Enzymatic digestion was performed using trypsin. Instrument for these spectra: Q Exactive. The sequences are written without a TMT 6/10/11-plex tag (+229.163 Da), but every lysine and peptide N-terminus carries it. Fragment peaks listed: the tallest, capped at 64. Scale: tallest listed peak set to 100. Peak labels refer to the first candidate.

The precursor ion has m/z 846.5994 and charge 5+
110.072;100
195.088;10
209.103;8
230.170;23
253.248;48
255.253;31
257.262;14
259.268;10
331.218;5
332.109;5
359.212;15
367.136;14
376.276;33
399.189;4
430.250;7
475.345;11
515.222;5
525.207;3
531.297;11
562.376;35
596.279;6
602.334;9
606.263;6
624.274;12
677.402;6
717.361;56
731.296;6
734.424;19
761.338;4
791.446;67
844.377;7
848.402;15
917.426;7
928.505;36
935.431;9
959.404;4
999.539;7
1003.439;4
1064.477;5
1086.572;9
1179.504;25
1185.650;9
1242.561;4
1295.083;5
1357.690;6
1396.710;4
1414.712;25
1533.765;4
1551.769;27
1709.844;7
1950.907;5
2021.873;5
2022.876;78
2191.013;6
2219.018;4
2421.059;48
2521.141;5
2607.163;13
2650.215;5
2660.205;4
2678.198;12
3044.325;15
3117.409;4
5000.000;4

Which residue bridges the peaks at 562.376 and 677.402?
With a residue mass of 115.027, aspartate (D) matches the gap of 115.026.

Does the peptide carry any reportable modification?
The answer is no.

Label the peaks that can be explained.
y1 (376.276) | y2 (475.345) | y3 (562.376) | y4 (677.402) | y5 (734.424) | y6 (791.446) | y7 (928.505) | y8 (999.539) | y9 (1086.572) | y10 (1185.650) | y12 (1357.690) | y13 (1414.712) | y14 (1551.769) | y16 (1709.844) | b1 (359.212) | b2 (430.250) | b3 (531.297) | b4 (602.334) | b5 (717.361) | b6 (848.402) | b7 (935.431) | b8 (1064.477) | b9 (1179.504) | b17 (2022.876) | b21 (2421.059) | b23 (2607.163) | b24 (2678.198) | b28 (3044.325) | y13-18 (1396.710) | y14-18 (1533.765) | b7-18 (917.426) | b23-18^2 (1295.083) | b24-18 (2660.205) | a1 (331.218) | a24 (2650.215) | int HG (195.088) | int AH (209.103) | int SED (332.109) | int HGGD (367.136) | int DPVS (399.189) | immonium H (110.072) | tag ion (230.170)

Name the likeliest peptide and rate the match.
EATADMSEDLSEGERGDPVSDVSAHGGDVSAHGGDSVK [confident, 99%]

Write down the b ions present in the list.
b1, b2, b3, b4, b5, b6, b7, b8, b9, b17, b21, b23, b24 and b28.